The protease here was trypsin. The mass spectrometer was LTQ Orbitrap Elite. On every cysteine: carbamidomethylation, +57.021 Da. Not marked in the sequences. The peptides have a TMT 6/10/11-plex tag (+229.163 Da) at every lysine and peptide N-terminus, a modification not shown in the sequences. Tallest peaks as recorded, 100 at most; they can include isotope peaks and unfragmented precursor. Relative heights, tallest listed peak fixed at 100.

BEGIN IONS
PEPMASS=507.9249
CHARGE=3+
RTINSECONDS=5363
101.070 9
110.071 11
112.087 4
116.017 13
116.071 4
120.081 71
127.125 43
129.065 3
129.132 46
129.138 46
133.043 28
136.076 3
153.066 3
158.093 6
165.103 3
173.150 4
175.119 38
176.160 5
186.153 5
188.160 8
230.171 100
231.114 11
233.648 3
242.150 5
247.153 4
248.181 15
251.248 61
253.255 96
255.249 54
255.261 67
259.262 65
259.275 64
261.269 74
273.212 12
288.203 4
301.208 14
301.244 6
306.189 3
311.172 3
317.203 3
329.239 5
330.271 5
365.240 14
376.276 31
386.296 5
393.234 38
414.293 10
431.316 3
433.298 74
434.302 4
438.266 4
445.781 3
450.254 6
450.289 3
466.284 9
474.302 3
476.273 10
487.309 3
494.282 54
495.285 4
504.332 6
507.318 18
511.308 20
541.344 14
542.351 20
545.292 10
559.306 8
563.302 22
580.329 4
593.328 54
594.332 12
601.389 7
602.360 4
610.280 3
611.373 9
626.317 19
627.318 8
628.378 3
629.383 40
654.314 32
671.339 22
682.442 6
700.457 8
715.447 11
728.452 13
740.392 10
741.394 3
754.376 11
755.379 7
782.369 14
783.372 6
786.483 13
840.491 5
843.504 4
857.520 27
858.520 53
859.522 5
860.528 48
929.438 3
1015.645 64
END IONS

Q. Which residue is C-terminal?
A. Lysine, written K.

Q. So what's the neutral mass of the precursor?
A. By the relation M = (m/z − 1.00728) × 3, M is 1520.753 Da.

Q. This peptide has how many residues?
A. Its length is 8 residues.

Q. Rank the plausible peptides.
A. YTCQFCGK 0.99

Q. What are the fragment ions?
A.
230.171	cleaved tag
433.298	y2
120.081	immonium F
494.282	b2
593.328	y3
129.138	reporter
129.132	reporter
127.125	reporter
393.234	b1
654.314	b3
376.276	y1
133.043	immonium C(cam)
626.317	a3
365.240	a1
782.369	b4
594.332	y3 M+1
754.376	a4
476.273	b2-18
740.392	y4
101.070	immonium Q
466.284	a2
627.318	a3 M+1
755.379	a4 M+1
783.372	b4 M+1
434.302	y2 M+1
495.285	b2 M+1
136.076	immonium Y
741.394	y4 M+1
929.438	b5

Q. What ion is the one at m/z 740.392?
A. m/z 740.392 is y4: the last 4 residues (FCGK), charge 1+.